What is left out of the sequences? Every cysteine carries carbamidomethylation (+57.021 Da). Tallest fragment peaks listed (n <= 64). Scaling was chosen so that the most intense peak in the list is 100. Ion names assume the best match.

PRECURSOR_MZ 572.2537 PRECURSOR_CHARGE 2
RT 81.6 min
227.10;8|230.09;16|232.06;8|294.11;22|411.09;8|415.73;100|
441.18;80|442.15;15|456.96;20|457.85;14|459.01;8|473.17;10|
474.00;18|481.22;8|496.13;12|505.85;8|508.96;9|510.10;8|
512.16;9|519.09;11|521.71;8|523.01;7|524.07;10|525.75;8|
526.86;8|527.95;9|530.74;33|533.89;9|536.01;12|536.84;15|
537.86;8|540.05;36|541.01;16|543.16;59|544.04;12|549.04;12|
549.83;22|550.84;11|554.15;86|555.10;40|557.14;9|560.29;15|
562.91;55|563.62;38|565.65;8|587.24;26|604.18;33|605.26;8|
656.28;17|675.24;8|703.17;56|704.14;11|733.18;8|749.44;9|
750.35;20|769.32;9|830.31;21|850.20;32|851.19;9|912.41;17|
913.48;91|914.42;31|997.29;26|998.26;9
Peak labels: 294.11 y2 | 411.09 b4 | 415.73 y6(2+) | 441.18 y3 | 442.15 y3 iso1 | 473.17 y7(2+) | 523.01 b5-17 | 540.05 b5 | 541.01 b5 iso1 | 562.91 precursor-18(2+) | 587.24 y4-17 | 604.18 y4 | 605.26 y4 iso1 | 675.24 a6 | 703.17 b6 | 704.14 b6 iso1 | 733.18 y5 | 830.31 y6 | 850.20 b7 | 851.19 b7 iso1 | 997.29 b8 | 998.26 b8 iso1
ID: [-17.0265]-QSDPEYFFK
Probability correct: 0.99
Modified residues: cyclisation to pyroglutamate on the N-terminus
Molecular formula: C55H70N10O17
Calculated monoisotopic mass: 1142.4920 Da
Error: +0.7 ppm
Intensity explained: 43%
Backbone bonds with an ion: 7 of 8
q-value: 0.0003
Protein: Tyrosine--tRNA ligase (tyrS, P0AGK0)
Protein positions: 391-399
Taxon: Escherichia coli
Order taken from the database: Q1-S2

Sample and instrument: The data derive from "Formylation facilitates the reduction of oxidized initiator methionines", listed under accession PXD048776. This one is from Escherichia coli. The study asks how formylation or acetylation of initiator methionines affects their oxidation and their enzymatic reduction by methionine sulfoxide reductases. These two runs appear to be in vitro assays of a formylated MobB N-terminal substrate reduced by MsrA or by MsrB. Experimental condition: method: C18 nanoLC, Orbitrap Fusion Lumos, positive mode, DDA CID. Protein cleavage by trypsin. Fragmentation method: CID. Expect fragment mass errors of up to 0.5 m/z.